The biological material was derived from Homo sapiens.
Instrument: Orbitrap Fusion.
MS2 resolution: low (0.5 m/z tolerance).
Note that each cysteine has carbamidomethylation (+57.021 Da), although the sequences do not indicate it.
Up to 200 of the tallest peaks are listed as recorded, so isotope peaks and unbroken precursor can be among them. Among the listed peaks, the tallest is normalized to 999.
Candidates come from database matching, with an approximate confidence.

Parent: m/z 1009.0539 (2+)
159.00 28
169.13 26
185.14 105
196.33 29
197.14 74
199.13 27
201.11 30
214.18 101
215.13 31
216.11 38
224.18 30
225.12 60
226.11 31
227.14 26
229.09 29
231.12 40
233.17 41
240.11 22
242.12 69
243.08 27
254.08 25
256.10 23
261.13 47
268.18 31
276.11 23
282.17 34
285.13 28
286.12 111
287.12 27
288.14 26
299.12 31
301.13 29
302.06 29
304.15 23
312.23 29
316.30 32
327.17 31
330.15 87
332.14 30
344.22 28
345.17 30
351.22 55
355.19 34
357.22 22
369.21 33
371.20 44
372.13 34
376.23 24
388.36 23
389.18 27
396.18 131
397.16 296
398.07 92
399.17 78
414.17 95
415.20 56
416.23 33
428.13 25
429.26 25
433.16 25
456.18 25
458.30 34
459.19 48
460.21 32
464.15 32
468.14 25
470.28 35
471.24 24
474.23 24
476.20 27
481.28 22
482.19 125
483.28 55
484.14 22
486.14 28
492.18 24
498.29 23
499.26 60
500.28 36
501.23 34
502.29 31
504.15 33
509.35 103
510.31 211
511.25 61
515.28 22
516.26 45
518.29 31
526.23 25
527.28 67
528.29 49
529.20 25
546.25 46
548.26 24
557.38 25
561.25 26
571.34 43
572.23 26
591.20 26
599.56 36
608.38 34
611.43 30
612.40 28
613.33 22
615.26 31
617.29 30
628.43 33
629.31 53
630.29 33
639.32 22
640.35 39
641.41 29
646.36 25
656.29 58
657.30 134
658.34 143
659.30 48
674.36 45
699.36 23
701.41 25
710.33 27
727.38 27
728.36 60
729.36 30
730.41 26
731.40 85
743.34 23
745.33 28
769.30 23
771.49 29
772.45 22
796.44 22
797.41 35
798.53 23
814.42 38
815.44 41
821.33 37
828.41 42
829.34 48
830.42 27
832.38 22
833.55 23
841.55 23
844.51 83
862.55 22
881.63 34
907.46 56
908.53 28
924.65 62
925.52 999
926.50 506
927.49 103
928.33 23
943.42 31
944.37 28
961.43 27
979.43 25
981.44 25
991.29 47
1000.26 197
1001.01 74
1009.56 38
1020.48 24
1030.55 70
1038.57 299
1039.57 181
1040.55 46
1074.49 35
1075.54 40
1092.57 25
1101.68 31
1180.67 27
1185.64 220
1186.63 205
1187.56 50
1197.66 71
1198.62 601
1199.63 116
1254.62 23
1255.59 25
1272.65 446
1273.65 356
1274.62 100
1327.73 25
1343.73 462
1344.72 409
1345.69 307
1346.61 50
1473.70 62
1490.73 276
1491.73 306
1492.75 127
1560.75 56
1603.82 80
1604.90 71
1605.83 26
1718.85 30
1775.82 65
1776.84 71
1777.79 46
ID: QLGDLFASFLPGISTALTR[Label:13C(6)15N(4)] (99%)
Modifications: a heavy SILAC label on R19; Chemical formula: C86[13C]6H147N19[15N]4O27; Calculated mass: 2016.0919 Da; Precursor mass error: +0.6 ppm; Matched intensity: 57%; Cleavages seen: 16 of 18; Protein: TELO2-interacting protein 1 homolog (TTI1, O43156); Protein positions: 201-219; Organism: Homo sapiens; Precursor neutral mass: 2016.093 Da
Annotation: y1 185.14 | y2 286.12 | y4 470.28 | y5 571.34 | y6 658.34 | y7 771.49 | y8 828.41 | y9 925.52 | y10 1038.57 | y11 1185.64 | y12 1272.65 | y13 1343.73 | y14 1490.73 | y15 1603.82 | y16 1718.85 | y17 1775.82 | b2 242.12 | b3 299.12 | b4 414.17 | b5 527.28 | b6 674.36 | b7 745.33 | b8 832.38 | b9 979.43 | b10 1092.57 | y6-H2O 640.35 | y9-H2O 907.46 | y12-H2O 1254.62 | b2-H2O 224.18 | b2-NH3 225.12 | b3-NH3 282.17 | b4-H2O 396.18 | b4-NH3 397.16 | b5-H2O 509.35 | b5-NH3 510.31 | b6-H2O 656.29 | b6-NH3 657.30 | b7-H2O 727.38 | b7-NH3 728.36 | b8-H2O 814.42 | b8-NH3 815.44 | b9-H2O 961.43 | b10-H2O 1074.49 | b10-NH3 1075.54 | a2 214.18 | a5 499.26 | a6 646.36 | precursor-H2O++ 1000.26 | b4-NH3 isotope 398.07 | b5-NH3 isotope 511.25 | y6 isotope 659.30 | b7-NH3 isotope 729.36 | y9 isotope 926.50 | y10 isotope 1039.57 | y11 isotope 1186.63 | y12 isotope 1273.65 | y13 isotope 1344.72 | y14 isotope 1491.73 | y15 isotope 1604.90 | y17 isotope 1776.84